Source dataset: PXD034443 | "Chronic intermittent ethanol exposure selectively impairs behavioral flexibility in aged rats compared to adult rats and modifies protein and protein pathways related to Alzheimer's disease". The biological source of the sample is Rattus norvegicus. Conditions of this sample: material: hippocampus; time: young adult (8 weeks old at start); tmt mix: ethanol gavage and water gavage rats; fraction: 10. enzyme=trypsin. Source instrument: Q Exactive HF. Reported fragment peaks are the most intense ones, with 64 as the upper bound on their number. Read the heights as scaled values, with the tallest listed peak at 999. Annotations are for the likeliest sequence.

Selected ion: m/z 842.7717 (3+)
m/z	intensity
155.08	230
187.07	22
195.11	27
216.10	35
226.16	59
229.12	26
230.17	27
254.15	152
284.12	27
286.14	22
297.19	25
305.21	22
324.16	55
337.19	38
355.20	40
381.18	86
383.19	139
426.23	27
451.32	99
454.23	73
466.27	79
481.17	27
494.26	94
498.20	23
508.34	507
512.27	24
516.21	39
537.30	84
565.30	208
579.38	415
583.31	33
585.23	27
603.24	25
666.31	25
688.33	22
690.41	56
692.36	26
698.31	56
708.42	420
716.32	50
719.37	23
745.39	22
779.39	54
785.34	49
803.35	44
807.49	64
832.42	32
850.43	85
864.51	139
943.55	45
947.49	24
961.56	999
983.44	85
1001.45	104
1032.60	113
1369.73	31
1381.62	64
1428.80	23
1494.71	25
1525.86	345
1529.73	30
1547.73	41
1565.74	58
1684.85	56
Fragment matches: 451.32 y1 | 508.34 y2 | 579.38 y3 | 708.42 y4 | 807.49 y5 | 864.51 y6 | 961.56 y7 | 1032.60 y8 | 1428.80 y12 | 1525.86 y13 | 216.10 b2 | 516.21 b6 | 603.24 b7 | 716.32 b8 | 803.35 b9 | 1001.45 b11 | 1381.62 b15 | 1494.71 b16 | 1565.74 b17 | 690.41 y4-H2O | 943.55 y7-H2O | 498.20 b6-H2O | 585.23 b7-H2O | 698.31 b8-H2O | 785.34 b9-H2O | 983.44 b11-H2O | 1547.73 b17-H2O | 688.33 a8 | 155.08 internal PG | 187.07 internal GE | 195.11 internal PP | 229.12 internal VE | 254.15 internal PGV | 284.12 internal PEG | 286.14 internal SPT | 324.16 internal PPE | 381.18 internal PPEG | 383.19 internal SPTP | 454.23 internal PGVEA | 494.26 internal PPEGL | 565.30 internal PPEGLA | 305.21 cleaved tag
Ranking:
* SQGGGESISPTPPEGLAPGVEAGK(tmtpro) (secure, 99%)
Molecular formula: C102[13C]7H177N27[15N]2O39 | Monoisotopic mass: 2525.2934 Da | Precursor error: -0.1 ppm | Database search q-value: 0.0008 | Protein match: Active breakpoint cluster region-related protein (Abr, A0A0G2JTR4) | Residues: 64-87 | Protein's organism: Rattus norvegicus